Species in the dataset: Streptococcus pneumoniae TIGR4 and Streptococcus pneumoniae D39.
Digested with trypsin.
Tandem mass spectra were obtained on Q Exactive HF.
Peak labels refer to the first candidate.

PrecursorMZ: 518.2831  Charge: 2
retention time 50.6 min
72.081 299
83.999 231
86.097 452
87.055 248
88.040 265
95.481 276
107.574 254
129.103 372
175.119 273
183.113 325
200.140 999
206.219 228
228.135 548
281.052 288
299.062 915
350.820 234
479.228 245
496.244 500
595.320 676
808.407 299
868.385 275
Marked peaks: y(1) = 175.119 | y(4) = 496.244 | y(5) = 595.320 | b(2) = 228.135 | y(4)-NH3 = 479.228 | a(1) = 87.055 | a(2) = 200.140 | immonium V = 72.081 | immonium L/I = 86.097
Assignment: NLNVVYASR (prob. 0.98)
PTMs: none | Precursor mass error: +0.7 ppm | Cleavages seen: 4 of 8 | Neutral mass: 1034.552 Da